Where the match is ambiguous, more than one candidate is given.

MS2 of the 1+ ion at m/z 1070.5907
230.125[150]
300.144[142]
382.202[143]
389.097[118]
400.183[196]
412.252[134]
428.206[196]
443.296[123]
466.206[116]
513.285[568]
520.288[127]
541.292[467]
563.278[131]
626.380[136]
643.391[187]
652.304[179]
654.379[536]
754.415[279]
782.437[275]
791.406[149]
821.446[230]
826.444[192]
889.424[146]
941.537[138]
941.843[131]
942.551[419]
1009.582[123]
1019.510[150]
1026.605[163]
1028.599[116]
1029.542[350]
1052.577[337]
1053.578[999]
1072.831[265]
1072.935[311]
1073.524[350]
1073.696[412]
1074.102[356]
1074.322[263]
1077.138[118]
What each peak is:
  643.391 y6
  941.537 y9 +VAQ
  300.144 b3 +EVA
  428.206 b4 +Q
  541.292 b5 +L
  654.379 b6 +I
  782.437 b7 +Q
  513.285 y5-NH3
  626.380 y6-NH3
  754.415 y7-NH3
  821.446 b8-H2O
  1052.577 p-H2O
  1053.578 p-NH3
  412.252 internal VAQL
Call: EVAQLIQGGR [firm]
Calculated mass: 1069.5880 Da
Precursor error: -4.3 ppm
Intensity explained: 47%
Bond coverage: 6 of 9
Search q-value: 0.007
Observed mass: 1069.583 Da

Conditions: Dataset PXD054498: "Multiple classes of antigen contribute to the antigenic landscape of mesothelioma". The sample analysed here came from Homo sapiens. Recorded for this sample: material: pleural effusion cells; clinical group: epithelioid malignant pleural mesothelioma; extract: HLA class I peptides (W6/32 immunoprecipitation). Prep note: protease digestion skipped. The experiment used Bruker Daltonics timsTOF series as its mass spectrometer.